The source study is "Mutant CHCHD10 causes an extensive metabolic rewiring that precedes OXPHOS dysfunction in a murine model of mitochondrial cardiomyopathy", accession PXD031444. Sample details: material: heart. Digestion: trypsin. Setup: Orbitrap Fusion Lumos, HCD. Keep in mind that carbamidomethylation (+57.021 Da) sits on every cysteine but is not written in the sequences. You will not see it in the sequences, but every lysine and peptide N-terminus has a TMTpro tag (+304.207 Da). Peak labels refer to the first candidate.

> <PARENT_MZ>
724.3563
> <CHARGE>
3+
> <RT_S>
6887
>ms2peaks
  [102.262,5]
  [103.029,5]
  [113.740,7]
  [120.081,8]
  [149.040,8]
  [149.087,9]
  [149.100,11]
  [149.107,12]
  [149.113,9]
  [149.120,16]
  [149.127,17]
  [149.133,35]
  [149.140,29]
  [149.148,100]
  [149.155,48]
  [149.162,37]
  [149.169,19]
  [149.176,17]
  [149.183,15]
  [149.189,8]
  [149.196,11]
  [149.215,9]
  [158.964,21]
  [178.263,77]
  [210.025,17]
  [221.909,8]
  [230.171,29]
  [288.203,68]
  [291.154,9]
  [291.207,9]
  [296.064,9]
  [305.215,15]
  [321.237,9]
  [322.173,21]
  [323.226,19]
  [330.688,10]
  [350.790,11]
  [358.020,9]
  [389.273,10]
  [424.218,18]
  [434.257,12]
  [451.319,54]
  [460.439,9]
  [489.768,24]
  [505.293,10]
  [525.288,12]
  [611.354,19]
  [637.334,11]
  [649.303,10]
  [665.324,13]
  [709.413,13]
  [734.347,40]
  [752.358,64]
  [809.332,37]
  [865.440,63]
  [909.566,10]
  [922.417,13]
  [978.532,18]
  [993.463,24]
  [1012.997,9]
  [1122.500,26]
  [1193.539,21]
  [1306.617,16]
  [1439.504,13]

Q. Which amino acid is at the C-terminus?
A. R = arginine.

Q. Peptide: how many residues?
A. Peptide length = 16 residues.

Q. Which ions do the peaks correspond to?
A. 288.203 y2 +IR, 649.303 y5 +DMD, 809.332 y6 +C, 922.417 y7 +L, 993.463 y8 +A, 1122.500 y9 +E, 1193.539 y10 +A, 1306.617 y11 +L, 434.257 b1 +E, 505.293 b2 +A, 665.324 b3 +C, 752.358 b4 +S, 865.440 b5 +I, 978.532 b6 +L, 734.347 b4-H2O, 637.334 a3, 305.215 intact tag

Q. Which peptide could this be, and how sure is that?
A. EACSILAEALCDMDIR - 99%

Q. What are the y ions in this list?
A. y2, y5, y6, y7, y8, y9, y10 and y11.